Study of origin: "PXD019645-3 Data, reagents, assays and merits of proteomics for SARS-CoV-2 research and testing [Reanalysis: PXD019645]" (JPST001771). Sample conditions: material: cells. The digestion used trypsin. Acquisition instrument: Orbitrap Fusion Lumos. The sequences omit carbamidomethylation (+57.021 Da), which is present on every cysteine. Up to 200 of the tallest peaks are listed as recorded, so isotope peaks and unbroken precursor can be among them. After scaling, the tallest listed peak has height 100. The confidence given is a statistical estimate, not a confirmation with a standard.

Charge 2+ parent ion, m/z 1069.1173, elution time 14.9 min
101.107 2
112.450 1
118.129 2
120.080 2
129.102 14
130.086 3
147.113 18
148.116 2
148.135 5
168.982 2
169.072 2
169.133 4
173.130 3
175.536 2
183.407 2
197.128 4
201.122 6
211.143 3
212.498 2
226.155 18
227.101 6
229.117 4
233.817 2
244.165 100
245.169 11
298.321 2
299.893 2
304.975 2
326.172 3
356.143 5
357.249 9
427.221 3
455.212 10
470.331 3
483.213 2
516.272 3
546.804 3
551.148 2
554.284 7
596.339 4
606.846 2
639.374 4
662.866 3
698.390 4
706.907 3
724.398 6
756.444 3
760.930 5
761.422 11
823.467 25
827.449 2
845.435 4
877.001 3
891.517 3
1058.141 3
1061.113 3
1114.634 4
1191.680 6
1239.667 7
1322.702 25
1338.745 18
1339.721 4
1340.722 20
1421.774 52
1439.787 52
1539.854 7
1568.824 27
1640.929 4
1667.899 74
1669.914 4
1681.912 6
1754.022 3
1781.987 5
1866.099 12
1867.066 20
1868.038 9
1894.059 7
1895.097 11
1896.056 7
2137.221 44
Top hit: VPEEVLRPGTLFTVELLPK (prob. 0.99)
PTMs: none | Calculated mass: 2136.2194 Da | Explained intensity: 69% | Cleavages seen: 12 of 18 | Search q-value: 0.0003 | Precursor neutral mass: 2136.220 Da | Residues whose order the peaks leave open: V1-P2, L6-R7, P8-L11, V14-E15
Explained peaks: 101.107 imm K, 120.080 imm F, 129.102 y1-H2O, 130.086 y1-NH3, 147.113 y1, 148.116 y1+i, 169.133 a2, 173.130 internal-TV-CO, 197.128 b2, 201.122 internal-TV, 211.143 internal-LP, 226.155 y2-H2O, 227.101 internal-PE, 229.117 internal-EV, 244.165 y2, 245.169 y2+i, 326.172 b3, 356.143 internal-PEE, 357.249 y3, 427.221 a4, 455.212 b4, 470.331 y4, 554.284 b5, 596.339 b11(2+), 724.398 internal-PEEVLR, 760.930 b14-H2O(2+), 761.422 b14-NH3(2+), 823.467 b7, 1191.680 b11, 1338.745 b12, 1421.774 b13-H2O, 1439.787 b13, 1667.899 b15, 1894.059 b17, 2137.221 p